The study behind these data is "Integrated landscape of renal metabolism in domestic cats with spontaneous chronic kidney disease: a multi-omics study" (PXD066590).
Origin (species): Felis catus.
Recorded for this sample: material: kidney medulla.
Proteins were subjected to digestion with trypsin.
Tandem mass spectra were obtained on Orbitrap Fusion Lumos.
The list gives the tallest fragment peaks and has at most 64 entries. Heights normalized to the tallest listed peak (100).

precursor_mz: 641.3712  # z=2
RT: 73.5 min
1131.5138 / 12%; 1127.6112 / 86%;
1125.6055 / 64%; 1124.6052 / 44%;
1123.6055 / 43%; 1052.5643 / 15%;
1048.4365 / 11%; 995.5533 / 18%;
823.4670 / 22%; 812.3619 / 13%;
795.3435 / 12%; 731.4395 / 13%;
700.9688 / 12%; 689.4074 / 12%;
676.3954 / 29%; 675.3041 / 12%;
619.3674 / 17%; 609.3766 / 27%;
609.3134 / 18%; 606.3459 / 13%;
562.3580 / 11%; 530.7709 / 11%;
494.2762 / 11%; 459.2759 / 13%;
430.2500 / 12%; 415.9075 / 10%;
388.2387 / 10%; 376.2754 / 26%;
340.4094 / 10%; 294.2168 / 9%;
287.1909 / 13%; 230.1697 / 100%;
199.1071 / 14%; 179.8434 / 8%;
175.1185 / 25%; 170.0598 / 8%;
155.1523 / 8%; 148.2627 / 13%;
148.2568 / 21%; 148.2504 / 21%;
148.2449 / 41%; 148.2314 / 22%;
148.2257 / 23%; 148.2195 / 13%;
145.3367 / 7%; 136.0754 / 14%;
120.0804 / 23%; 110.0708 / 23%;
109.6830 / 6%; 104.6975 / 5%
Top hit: [TMT6plex]-GTAFGGWK[TMT6plex]
P(correct): 0.99
PTMs: a TMT 6/10/11-plex tag on the N-terminus and a TMT 6/10/11-plex tag on K8; Precursor mass error: -0.4 ppm; Share of listed intensity explained: 29%; Bond coverage: 7 of 7; Species: Felis catus; Precursor neutral mass: 1280.728 Da; Stretches of unproven order: none
Fragment matches:
1131.5138 / 12% = ?; 1127.6112 / 86% = ?;
1125.6055 / 64% = ?; 1124.6052 / 44% = ?;
1123.6055 / 43% = ?; 1052.5643 / 15% = ?;
1048.4365 / 11% = ?; 995.5533 / 18% = y7;
823.4670 / 22% = y5; 812.3619 / 13% = ?;
795.3435 / 12% = ?; 731.4395 / 13% = ?;
700.9688 / 12% = ?; 689.4074 / 12% = ?;
676.3954 / 29% = y4; 675.3041 / 12% = ?;
619.3674 / 17% = y3; 609.3766 / 27% = ?;
609.3134 / 18% = ?; 606.3459 / 13% = b4;
562.3580 / 11% = y2; 530.7709 / 11% = ?;
494.2762 / 11% = ?; 459.2759 / 13% = b3;
430.2500 / 12% = ?; 415.9075 / 10% = ?;
388.2387 / 10% = b2; 376.2754 / 26% = y1;
340.4094 / 10% = ?; 294.2168 / 9% = ?;
287.1909 / 13% = b1; 230.1697 / 100% = tag ion;
199.1071 / 14% = ?; 179.8434 / 8% = ?;
175.1185 / 25% = ?; 170.0598 / 8% = ?;
155.1523 / 8% = ?; 148.2627 / 13% = ?;
148.2568 / 21% = ?; 148.2504 / 21% = ?;
148.2449 / 41% = ?; 148.2314 / 22% = ?;
148.2257 / 23% = ?; 148.2195 / 13% = ?;
145.3367 / 7% = ?; 136.0754 / 14% = ?;
120.0804 / 23% = F immonium; 110.0708 / 23% = ?;
109.6830 / 6% = ?; 104.6975 / 5% = ?